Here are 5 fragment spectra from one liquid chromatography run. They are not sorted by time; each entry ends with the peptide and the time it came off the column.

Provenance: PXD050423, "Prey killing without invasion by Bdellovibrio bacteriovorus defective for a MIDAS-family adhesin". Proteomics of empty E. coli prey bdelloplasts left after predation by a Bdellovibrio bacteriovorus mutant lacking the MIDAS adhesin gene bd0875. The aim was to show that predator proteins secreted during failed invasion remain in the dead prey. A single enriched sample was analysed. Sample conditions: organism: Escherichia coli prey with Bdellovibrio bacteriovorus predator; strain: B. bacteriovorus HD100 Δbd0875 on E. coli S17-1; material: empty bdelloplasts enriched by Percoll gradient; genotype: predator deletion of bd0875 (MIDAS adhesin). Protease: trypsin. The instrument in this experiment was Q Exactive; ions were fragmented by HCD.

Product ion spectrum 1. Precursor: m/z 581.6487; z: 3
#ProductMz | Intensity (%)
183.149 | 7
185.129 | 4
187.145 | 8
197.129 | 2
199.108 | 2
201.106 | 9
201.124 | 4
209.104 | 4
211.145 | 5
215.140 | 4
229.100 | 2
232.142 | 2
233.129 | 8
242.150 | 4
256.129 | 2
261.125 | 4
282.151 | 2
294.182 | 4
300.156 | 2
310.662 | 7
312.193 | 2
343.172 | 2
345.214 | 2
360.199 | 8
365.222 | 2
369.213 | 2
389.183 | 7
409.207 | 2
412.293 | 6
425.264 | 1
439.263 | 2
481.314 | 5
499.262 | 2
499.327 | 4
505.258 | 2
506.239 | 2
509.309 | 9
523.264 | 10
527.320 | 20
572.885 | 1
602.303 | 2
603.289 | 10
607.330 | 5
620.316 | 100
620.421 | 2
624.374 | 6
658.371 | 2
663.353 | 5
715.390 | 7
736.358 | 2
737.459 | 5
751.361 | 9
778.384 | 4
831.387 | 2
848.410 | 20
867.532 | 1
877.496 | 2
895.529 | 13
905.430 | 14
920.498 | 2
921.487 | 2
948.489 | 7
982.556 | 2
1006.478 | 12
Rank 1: KVALDPLTGPMPYQGR - 99%
Fragment assignments:
y2	232.142
y3	360.199
y4	523.264
y5	620.316
y5(2+)	310.662
y6	751.361
y7	848.410
y8	905.430
y9	1006.478
b4	412.293
b5	527.320
b6	624.374
b7	737.459
b9	895.529
y3-NH3	343.172
y4-NH3	506.239
y5-NH3	603.289
y7-NH3	831.387
b2-NH3	211.145
b5-H2O	509.309
b9-H2O(2+)	439.263
a5	499.327
a9	867.532
int AL	185.129
int LT-CO	187.145
int LT-H2O	197.129
int PM-CO	201.106
int LT	215.140
int PM	229.100
int PY-CO	233.129
int TGP	256.129
int PY	261.125
int PLT-H2O	294.182
int ALD	300.156
int PLT	312.193
int PLTG	369.213
int PYQ	389.183
RT (min): 39.2

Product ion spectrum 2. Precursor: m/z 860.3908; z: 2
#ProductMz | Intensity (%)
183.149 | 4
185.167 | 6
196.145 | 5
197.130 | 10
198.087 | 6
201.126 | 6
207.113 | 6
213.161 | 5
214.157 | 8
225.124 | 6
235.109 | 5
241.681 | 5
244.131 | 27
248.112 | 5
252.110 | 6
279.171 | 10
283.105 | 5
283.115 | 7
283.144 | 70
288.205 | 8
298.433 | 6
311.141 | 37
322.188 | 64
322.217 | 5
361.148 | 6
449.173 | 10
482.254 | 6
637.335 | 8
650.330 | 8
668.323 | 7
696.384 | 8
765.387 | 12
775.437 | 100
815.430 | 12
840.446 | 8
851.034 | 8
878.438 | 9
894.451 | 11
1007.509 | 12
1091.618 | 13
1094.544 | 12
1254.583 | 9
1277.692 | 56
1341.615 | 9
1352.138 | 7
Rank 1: QSYSC(cam)SLEQISDFR - 99%
Fragment assignments:
y2	322.188
y5	637.335
y6	765.387
y8	1007.509
y9	1094.544
y10	1254.583
y11	1341.615
b2-H2O	198.087
b3-H2O	361.148
b4-NH3	449.173
RT (min): 50.7

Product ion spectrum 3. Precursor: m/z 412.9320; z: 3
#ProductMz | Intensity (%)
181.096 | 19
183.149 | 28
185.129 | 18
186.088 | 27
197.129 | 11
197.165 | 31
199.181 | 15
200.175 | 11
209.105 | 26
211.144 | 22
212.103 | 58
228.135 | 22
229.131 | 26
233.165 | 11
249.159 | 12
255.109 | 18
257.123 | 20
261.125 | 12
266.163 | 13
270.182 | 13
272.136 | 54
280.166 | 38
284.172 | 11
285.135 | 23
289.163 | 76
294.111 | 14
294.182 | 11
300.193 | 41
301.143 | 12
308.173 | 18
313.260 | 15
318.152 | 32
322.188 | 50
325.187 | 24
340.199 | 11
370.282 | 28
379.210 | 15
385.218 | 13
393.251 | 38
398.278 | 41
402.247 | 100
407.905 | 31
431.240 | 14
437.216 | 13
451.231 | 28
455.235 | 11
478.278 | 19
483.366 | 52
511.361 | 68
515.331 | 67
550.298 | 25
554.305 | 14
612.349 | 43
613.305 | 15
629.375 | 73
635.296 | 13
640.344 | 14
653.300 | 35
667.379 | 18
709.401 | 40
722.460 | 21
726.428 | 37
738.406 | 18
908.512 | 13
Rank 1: KVGLLPNLINR - 99%
Fragment assignments:
y2	289.163
y3	402.247
y4	515.331
y5	629.375
y6	726.428
b4	398.278
b5	511.361
b7	722.460
y2-NH3	272.136
y3-NH3	385.218
y5-NH3	612.349
y6-NH3	709.401
b2-NH3	211.144
a2	200.175
a4	370.282
a5	483.366
int VGL	270.182
int LPN	325.187
RT (min): 38.9

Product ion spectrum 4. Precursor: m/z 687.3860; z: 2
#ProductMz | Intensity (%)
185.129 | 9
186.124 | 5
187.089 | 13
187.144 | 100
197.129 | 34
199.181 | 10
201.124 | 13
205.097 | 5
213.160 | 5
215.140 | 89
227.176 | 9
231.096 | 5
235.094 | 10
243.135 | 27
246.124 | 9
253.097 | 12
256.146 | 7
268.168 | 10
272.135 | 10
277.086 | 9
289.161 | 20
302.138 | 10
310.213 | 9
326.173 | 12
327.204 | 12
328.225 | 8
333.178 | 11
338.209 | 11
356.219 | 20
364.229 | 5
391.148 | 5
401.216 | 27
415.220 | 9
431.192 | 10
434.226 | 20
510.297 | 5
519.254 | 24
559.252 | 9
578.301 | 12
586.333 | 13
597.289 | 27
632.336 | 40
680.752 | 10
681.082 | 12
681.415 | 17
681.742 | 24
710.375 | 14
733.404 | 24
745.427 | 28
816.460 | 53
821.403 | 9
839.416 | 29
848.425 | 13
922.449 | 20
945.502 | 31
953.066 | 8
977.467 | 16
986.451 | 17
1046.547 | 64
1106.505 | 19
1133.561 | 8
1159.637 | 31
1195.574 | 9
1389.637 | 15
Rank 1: TLLTEAILTENR - 99%
Fragment assignments:
y2	289.161
y4	519.254
y5	632.336
y6	745.427
y7	816.460
y8	945.502
y9	1046.547
y10	1159.637
b2	215.140
b3	328.225
y2-NH3	272.135
b2-H2O	197.129
b3-H2O	310.213
a2	187.144
int AI	185.129
int LL-CO	199.181
int LL	227.176
int TE	231.096
int TEA	302.138
int LTEA	415.220
RT (min): 60.5

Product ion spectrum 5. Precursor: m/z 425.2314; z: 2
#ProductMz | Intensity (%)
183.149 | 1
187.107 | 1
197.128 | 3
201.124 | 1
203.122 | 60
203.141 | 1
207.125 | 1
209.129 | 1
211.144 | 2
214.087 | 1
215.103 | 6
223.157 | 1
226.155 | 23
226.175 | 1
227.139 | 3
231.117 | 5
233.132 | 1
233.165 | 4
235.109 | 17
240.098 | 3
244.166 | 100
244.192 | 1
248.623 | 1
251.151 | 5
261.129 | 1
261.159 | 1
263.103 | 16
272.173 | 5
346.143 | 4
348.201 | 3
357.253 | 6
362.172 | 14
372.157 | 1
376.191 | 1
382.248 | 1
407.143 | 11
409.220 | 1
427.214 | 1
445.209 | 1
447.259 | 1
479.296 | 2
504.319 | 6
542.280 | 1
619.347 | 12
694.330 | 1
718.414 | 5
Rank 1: MVDFLPK - 98%
Fragment assignments:
y2	244.166
y3	357.253
y4	504.319
y5	619.347
y6	718.414
b2	231.117
b3	346.143
y2-H2O	226.155
y2-NH3	227.139
a2	203.122
int LP-CO	183.149
int VD-CO	187.107
int LP	211.144
int VD	215.103
int FL-CO	233.165
int DF-CO	235.109
int FL	261.159
int DF	263.103
int VDF	362.172
RT (min): 41.8